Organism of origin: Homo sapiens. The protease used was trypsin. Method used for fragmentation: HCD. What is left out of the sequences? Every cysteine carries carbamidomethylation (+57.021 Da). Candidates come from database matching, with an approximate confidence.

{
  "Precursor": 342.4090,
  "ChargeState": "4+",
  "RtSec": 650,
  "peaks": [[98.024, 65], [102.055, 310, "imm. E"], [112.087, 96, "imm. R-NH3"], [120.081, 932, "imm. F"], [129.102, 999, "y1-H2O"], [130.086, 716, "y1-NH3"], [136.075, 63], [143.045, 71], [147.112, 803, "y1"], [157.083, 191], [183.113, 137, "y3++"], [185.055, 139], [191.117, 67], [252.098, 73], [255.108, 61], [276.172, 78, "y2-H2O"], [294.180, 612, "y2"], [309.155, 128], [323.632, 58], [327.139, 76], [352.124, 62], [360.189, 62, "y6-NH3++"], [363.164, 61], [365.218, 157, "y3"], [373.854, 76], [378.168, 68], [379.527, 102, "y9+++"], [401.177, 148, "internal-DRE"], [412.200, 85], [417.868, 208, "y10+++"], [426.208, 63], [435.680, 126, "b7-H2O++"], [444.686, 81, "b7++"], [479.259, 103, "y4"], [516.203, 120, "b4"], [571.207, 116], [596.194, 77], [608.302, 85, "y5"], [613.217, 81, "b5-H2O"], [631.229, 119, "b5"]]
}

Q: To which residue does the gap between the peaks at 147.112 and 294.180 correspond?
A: The spacing of 147.068 matches phenylalanine (F), whose residue mass is 147.068.

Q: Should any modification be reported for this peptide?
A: No, nothing to report.

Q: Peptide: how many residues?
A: 11 residues.

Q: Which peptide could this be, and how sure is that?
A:
1. DDREDKENAFK: 0.90